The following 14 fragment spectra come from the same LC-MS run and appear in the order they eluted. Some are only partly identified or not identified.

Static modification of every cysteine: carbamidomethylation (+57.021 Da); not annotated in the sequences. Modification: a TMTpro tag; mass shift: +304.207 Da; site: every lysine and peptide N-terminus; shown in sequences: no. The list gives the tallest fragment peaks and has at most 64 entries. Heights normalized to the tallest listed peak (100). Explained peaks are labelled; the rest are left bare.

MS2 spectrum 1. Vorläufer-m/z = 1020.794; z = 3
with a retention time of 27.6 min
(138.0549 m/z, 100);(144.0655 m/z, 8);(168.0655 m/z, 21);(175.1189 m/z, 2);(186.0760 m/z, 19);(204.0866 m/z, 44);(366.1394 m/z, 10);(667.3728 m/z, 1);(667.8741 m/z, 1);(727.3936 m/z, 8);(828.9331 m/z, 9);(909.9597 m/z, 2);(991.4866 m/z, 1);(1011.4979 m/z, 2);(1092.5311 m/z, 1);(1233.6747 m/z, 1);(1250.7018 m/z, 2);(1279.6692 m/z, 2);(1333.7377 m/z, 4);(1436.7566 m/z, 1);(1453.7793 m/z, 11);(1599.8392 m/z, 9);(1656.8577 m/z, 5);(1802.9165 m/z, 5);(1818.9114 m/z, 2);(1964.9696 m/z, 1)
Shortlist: no reliable match

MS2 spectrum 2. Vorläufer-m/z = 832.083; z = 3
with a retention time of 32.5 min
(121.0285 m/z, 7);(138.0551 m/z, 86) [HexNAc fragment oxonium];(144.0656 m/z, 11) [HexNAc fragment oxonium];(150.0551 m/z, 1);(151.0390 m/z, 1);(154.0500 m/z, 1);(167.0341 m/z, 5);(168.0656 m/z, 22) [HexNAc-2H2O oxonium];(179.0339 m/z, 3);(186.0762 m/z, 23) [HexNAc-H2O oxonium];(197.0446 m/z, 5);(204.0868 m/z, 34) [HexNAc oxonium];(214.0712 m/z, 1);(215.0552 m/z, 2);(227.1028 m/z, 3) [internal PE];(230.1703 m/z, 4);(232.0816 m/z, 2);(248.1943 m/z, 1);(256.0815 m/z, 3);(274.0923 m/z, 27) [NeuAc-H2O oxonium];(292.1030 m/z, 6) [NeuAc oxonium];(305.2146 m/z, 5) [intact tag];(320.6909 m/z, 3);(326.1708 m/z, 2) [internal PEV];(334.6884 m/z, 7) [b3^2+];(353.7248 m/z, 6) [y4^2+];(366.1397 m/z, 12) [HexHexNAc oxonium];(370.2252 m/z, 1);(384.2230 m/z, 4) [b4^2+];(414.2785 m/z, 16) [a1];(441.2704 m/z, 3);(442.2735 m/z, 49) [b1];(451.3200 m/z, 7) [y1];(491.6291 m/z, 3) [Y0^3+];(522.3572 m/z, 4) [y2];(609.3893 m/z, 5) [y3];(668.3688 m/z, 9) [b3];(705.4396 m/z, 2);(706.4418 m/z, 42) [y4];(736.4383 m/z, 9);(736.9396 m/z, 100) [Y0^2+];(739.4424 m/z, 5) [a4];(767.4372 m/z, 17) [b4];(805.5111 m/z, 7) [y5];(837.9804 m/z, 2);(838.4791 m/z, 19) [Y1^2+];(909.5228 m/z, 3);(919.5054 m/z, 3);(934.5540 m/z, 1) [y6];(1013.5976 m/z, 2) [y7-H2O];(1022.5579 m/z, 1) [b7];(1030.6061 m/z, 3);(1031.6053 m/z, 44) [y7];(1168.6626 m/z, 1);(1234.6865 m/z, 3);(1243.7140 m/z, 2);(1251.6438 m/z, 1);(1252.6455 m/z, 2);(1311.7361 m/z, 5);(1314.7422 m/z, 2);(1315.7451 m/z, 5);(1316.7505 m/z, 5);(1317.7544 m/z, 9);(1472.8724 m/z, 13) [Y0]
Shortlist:
  HPEVPS[+1021.3598]AK (90%)
Intensity explained: 86%
Source protein: Versican core protein (VCAN, P13611)
Organism: Homo sapiens

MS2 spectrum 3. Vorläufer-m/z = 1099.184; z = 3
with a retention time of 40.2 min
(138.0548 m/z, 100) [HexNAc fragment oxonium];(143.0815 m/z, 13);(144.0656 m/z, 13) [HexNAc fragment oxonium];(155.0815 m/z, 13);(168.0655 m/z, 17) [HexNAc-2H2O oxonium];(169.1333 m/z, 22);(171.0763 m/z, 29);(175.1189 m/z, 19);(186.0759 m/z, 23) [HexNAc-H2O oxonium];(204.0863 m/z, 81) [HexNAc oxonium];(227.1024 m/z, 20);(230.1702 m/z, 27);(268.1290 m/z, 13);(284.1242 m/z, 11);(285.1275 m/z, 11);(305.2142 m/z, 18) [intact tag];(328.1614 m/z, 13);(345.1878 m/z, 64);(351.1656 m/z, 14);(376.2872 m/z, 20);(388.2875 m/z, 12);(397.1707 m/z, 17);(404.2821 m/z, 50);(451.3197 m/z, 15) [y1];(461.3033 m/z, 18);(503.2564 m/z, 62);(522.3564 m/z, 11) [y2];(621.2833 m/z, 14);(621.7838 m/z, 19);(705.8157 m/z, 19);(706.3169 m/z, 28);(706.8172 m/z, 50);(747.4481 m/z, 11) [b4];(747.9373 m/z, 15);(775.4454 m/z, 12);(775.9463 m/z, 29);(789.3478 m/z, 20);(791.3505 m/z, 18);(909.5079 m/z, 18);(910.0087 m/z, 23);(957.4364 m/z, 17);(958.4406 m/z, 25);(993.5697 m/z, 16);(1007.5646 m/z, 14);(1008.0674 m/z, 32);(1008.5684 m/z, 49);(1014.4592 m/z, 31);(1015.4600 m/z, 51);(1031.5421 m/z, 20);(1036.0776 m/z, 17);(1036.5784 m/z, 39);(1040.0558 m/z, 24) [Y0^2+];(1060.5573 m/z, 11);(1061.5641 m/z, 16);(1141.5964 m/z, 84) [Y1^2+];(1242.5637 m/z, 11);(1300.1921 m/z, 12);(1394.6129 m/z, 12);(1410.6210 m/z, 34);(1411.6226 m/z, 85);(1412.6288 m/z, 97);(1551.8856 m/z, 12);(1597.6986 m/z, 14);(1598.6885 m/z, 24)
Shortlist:
  TVLEN[+1216.4229]STSYEEAK (90%)
Intensity explained: 23%
Source protein: Acid ceramidase (ASAH1, Q13510)
Organism: Homo sapiens

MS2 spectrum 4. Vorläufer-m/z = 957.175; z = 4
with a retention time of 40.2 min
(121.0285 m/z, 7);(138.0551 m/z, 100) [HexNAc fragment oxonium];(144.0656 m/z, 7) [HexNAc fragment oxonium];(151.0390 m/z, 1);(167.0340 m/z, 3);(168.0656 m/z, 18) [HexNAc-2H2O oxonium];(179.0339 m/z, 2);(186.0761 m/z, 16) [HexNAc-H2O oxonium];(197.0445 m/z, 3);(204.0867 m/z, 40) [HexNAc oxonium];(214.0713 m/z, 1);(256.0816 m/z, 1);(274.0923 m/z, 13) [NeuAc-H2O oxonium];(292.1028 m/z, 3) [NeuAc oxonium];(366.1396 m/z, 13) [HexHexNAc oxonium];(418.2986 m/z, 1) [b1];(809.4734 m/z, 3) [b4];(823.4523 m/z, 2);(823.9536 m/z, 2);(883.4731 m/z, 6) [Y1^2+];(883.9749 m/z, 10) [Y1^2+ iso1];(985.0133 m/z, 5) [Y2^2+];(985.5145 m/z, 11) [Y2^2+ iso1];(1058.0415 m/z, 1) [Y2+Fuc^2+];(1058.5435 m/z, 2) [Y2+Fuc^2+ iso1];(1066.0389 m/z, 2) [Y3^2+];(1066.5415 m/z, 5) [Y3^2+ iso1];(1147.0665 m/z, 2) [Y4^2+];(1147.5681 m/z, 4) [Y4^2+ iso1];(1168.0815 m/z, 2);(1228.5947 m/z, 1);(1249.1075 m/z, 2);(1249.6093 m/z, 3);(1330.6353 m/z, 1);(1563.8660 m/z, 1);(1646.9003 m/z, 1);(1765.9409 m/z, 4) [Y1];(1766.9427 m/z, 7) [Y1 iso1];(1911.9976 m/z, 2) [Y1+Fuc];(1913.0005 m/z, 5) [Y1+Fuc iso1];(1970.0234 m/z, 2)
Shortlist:
  LYLDHNN[+2262.8143]LTR (90%)
Intensity explained: 89%
Source protein: Fibromodulin (FMOD, Q06828)
Organism: Homo sapiens

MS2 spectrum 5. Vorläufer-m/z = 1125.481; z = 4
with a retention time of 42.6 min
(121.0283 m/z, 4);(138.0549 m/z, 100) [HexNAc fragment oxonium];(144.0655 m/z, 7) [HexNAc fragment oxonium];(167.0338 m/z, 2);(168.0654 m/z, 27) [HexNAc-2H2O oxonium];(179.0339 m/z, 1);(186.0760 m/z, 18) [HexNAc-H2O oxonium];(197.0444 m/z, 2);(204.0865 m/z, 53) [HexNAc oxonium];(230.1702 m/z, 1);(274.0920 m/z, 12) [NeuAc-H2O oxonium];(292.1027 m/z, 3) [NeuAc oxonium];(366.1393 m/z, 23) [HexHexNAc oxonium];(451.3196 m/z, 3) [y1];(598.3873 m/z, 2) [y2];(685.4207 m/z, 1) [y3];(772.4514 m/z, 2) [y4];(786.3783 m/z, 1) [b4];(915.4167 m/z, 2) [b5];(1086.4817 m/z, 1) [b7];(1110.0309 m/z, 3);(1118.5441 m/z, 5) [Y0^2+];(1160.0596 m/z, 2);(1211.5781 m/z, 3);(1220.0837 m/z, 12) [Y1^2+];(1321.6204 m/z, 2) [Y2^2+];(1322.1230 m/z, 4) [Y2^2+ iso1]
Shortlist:
  GCTYEGNTYNSSFK with an N-glycan of about 2263 Da, composition not settled (90%)

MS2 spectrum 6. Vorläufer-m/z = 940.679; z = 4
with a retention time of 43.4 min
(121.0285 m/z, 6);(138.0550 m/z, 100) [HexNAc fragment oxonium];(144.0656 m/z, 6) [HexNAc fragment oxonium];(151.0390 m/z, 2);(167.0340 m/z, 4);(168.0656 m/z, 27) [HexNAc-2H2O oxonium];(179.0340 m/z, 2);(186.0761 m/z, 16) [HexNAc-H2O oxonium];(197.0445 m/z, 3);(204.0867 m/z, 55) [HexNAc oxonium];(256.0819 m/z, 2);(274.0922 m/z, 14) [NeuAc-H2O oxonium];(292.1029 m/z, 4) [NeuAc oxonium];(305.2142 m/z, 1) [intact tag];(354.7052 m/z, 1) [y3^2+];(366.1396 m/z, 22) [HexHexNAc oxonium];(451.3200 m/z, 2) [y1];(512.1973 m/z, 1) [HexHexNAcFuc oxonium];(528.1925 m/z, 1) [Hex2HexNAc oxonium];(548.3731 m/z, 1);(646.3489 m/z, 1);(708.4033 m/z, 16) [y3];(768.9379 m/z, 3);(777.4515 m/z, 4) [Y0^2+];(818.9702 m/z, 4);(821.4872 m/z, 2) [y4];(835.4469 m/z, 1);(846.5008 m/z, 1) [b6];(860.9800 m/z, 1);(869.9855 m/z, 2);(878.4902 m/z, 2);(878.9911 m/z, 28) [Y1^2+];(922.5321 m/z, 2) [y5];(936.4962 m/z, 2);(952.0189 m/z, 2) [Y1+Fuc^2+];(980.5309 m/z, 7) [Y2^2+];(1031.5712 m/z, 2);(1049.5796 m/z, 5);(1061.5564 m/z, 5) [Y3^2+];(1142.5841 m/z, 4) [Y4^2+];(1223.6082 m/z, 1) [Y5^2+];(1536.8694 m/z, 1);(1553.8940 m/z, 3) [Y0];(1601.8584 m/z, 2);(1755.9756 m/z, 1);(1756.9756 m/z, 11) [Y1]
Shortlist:
  GGNVTLPCK carrying about 2206 Da of N-glycan of unsettled composition (90%)

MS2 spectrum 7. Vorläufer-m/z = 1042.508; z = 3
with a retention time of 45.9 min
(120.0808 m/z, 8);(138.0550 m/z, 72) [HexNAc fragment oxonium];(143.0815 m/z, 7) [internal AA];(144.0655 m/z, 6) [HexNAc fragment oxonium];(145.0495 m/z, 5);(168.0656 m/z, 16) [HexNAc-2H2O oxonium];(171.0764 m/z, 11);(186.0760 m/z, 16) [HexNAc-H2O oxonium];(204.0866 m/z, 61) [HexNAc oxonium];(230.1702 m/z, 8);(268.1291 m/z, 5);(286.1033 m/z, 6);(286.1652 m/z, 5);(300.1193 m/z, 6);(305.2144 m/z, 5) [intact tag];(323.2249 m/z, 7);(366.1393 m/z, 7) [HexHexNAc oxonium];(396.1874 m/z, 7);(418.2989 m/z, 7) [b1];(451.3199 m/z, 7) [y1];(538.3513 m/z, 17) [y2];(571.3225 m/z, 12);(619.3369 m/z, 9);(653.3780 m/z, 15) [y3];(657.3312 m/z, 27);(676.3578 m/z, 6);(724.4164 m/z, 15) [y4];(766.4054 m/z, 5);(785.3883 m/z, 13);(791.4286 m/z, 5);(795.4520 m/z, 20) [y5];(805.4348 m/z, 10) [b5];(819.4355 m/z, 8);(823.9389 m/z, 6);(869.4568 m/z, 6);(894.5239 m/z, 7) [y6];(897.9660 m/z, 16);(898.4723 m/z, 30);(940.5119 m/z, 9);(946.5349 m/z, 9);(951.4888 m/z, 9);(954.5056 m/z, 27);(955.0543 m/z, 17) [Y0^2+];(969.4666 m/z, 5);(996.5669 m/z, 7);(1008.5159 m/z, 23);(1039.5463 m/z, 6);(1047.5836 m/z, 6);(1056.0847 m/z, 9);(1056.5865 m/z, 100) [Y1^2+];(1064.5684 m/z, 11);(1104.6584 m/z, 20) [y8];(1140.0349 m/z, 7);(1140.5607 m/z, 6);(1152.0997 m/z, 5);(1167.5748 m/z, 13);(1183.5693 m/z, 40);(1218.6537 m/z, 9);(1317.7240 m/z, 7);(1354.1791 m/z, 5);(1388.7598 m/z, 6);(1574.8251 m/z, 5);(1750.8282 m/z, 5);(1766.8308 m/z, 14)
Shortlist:
  LN[+1216.4229]GTDPIVAADSK (90%)
Intensity explained: 49%
Source protein: Prolow-density lipoprotein receptor-related protein 1 (LRP1, Q07954)
Organism: Homo sapiens

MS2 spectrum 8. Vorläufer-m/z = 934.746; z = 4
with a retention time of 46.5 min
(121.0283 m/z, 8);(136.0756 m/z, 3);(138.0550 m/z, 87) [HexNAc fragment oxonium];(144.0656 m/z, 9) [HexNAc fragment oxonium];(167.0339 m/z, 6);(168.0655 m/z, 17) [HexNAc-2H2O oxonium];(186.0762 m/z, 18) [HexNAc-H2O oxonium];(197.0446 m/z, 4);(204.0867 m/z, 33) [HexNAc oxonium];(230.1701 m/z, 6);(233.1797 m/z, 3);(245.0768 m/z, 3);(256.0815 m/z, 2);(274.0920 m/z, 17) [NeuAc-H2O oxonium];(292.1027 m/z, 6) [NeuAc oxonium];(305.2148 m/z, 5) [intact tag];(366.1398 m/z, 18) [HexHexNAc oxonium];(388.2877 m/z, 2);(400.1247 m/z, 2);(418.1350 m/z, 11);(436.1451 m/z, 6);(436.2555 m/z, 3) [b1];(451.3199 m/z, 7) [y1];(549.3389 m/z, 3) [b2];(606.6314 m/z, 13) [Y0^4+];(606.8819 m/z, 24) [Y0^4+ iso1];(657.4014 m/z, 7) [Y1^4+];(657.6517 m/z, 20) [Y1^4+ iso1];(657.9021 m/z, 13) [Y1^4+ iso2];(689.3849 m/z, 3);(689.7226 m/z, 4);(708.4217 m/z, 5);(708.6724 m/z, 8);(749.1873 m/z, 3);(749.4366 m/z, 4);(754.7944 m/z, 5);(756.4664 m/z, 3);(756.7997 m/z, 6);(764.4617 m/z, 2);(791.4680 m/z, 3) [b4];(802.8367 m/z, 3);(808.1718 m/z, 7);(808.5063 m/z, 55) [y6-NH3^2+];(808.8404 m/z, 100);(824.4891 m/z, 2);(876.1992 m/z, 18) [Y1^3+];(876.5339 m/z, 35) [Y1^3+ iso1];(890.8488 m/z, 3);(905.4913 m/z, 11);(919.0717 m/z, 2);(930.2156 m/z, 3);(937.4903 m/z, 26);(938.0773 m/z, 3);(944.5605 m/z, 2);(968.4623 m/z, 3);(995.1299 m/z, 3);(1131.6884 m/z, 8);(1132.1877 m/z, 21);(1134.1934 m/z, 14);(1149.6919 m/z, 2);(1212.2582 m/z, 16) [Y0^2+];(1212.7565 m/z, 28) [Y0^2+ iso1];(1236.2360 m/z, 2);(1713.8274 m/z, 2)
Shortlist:
  MILESKTEKK with O-linked sugar of composition HexNAc2Hex2NeuAc2 (+1312.455 Da) (unlocalised) (90%)

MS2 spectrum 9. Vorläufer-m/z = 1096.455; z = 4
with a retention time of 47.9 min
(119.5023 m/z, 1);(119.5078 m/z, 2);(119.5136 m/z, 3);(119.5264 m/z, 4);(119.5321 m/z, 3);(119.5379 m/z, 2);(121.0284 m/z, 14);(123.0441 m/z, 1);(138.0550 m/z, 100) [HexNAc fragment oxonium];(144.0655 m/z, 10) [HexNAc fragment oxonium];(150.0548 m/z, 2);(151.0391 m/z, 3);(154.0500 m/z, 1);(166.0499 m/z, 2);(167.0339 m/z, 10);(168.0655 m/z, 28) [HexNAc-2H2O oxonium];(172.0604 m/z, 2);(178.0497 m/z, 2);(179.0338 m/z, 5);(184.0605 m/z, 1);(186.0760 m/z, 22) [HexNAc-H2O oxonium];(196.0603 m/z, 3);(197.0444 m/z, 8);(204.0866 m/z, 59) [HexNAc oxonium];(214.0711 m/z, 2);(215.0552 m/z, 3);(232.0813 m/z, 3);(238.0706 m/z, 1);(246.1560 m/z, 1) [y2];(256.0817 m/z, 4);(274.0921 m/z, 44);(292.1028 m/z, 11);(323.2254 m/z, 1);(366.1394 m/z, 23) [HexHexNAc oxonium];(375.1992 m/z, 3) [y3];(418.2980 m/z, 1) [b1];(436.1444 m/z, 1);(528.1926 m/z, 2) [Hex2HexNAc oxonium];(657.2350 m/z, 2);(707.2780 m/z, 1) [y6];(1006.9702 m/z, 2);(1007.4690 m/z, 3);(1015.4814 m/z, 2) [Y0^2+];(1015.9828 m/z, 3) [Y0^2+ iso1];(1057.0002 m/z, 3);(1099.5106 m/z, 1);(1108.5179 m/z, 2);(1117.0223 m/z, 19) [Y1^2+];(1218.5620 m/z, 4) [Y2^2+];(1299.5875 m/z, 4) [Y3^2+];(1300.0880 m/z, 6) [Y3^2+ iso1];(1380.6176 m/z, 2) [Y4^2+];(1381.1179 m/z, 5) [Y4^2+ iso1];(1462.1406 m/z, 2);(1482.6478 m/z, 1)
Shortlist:
  LTSCATNASICGDEAR plus an N-glycan near 2353 Da; its composition is open (90%)

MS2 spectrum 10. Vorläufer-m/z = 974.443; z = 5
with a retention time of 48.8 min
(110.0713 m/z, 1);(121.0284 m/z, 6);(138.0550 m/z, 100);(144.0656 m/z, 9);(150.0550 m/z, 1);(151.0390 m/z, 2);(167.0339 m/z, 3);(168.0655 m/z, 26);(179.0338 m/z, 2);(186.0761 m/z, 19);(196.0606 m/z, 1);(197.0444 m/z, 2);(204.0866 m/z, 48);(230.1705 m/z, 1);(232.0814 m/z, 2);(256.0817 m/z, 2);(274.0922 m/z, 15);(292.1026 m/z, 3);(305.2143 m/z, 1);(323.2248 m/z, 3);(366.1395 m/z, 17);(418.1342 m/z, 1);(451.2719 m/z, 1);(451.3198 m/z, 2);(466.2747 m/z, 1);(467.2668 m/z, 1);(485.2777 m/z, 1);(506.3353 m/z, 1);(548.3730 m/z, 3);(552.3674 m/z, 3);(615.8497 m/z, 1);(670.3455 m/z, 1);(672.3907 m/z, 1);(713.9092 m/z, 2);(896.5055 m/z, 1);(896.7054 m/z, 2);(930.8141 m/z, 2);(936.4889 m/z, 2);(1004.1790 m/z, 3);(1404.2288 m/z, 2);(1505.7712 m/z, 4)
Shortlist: unknown

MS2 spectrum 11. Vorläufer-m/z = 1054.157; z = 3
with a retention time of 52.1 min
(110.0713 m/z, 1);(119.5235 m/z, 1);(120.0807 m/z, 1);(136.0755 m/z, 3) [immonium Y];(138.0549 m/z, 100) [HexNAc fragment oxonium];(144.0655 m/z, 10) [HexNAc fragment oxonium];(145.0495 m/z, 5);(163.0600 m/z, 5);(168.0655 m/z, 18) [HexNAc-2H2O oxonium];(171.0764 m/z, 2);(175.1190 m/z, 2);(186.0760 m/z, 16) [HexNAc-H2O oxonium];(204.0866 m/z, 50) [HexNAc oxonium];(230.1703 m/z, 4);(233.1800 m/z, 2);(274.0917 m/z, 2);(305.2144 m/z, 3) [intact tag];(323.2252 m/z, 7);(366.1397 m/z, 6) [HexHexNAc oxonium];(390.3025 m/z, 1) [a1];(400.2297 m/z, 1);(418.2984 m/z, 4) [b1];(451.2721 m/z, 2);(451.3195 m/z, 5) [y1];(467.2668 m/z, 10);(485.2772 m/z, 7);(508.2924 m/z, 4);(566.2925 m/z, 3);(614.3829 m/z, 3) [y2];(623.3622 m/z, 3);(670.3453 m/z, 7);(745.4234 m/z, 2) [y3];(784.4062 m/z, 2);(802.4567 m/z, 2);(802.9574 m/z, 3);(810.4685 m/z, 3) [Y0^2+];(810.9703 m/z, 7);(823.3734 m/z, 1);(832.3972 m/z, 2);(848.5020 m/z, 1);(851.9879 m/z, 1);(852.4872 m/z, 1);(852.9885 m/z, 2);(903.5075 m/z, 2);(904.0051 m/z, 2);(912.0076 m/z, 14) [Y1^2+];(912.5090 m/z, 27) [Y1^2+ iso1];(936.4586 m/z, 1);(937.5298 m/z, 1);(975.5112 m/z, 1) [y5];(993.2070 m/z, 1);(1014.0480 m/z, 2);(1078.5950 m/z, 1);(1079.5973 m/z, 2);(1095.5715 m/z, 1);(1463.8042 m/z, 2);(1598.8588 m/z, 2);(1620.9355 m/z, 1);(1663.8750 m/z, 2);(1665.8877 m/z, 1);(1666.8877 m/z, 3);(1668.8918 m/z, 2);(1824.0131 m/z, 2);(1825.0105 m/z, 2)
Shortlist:
  IN[+1540.5285]ITEMYK (90%)
Intensity explained: 68%
Source protein: Thrombospondin type-1 domain-containing protein 4 (THSD4, Q6ZMP0)
Organism: Homo sapiens

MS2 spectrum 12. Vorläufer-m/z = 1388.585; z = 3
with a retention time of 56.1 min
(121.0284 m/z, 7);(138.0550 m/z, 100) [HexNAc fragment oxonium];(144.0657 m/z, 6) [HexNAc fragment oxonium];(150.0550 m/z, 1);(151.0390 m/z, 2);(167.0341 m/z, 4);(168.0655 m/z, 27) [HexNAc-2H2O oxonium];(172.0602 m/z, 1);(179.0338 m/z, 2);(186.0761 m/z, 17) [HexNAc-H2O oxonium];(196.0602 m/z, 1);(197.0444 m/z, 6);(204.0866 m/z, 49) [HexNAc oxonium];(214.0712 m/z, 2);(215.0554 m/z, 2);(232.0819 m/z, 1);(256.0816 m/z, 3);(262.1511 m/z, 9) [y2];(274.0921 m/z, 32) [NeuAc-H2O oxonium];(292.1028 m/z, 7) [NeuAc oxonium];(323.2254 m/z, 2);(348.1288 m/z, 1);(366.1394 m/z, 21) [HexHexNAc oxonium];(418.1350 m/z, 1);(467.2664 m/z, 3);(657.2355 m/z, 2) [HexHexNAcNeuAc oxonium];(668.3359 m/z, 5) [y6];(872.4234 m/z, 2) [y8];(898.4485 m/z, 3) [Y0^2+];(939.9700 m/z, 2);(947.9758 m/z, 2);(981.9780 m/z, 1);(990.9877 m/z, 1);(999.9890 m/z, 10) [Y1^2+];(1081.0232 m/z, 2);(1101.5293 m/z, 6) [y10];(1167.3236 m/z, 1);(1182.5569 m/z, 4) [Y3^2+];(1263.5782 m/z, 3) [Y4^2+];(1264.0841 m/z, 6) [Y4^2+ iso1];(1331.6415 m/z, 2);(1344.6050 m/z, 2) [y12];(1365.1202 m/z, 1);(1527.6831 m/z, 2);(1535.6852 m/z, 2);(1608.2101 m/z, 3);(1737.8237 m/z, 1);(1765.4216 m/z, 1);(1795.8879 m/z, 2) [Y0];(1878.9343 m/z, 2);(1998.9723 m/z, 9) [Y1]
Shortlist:
  FEN[+2366.8253]QTGFPPPDSR at M+1 (90%)
Intensity explained: 84%
Source protein: Versican core protein (VCAN, P13611)
Organism: Homo sapiens

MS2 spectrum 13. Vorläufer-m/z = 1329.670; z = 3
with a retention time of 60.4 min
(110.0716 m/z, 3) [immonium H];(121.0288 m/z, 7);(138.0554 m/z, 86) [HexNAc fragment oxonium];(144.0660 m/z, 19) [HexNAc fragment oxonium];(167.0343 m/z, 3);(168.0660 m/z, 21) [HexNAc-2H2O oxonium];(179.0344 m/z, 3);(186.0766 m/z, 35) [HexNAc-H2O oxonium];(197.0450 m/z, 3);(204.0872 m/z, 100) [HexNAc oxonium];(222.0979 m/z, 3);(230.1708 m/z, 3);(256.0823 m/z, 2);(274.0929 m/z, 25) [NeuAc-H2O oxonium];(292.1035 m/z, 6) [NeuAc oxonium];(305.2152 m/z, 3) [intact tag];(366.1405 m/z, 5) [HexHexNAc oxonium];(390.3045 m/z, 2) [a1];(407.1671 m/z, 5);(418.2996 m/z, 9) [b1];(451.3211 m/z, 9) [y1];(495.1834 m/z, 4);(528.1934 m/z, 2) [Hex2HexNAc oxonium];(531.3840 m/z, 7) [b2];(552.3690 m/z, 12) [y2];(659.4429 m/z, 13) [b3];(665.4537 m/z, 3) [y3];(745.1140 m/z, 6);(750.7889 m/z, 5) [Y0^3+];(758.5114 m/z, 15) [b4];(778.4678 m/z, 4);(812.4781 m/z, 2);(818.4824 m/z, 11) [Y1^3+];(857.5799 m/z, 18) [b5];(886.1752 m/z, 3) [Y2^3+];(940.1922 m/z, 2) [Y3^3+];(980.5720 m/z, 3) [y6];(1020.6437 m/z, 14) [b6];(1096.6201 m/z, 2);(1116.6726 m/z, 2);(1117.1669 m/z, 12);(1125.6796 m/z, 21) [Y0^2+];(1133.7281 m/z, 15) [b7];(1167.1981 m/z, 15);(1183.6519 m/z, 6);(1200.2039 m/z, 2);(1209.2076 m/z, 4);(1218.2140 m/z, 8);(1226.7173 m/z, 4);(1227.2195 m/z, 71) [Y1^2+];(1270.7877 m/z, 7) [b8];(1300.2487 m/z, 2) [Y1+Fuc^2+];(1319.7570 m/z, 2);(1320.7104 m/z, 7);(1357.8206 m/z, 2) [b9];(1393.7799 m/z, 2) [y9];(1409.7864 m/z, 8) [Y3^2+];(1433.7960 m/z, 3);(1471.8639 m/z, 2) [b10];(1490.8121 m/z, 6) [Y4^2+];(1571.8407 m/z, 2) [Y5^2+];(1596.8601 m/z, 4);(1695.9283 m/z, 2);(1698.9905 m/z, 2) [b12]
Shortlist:
  LLQVVYLHSNN[+1735.6293]ITK at M+1 (90%)
Intensity explained: 83%
Source protein: Biglycan (BGN, P21810)
Organism: Homo sapiens

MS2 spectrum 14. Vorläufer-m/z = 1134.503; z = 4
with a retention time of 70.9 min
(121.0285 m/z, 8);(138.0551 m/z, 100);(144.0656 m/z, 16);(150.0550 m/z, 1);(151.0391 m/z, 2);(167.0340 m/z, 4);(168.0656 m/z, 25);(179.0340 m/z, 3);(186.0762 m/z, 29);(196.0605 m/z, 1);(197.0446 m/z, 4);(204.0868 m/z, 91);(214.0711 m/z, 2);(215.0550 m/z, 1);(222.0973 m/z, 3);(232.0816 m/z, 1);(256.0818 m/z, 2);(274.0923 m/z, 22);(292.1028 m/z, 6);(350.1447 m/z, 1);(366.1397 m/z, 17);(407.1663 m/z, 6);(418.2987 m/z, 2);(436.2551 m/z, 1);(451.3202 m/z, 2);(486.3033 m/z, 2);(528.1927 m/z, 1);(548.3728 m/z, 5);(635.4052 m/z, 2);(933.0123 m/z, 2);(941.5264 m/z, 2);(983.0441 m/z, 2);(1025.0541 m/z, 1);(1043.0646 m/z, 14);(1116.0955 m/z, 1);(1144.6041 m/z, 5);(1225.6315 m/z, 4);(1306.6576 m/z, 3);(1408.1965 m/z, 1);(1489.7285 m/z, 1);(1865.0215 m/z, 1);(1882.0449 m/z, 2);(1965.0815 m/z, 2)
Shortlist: unknown

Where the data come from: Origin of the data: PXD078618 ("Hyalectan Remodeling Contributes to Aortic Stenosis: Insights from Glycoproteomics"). Sample organism: Homo sapiens. Glycoproteomic profiling of human aortic valve leaflets to study extracellular matrix and proteoglycan (hyalectan) remodeling in calcific aortic valve disease. Control valves from transplant donors were compared with noncalcified and calcified regions of diseased valves, multiplexed by TMTpro labelling with a pooled reference channel. Sample conditions: material: aortic valve leaflet; extract: guanidine HCl extract, glycopeptide enriched (HILIC-Z); multiplexed groups: control valve, noncalcified and calcified regions of diseased valve, pooled reference. Cleavage enzyme: trypsin. Peptides were fragmented with HCD and the spectra were recorded on Orbitrap Ascend.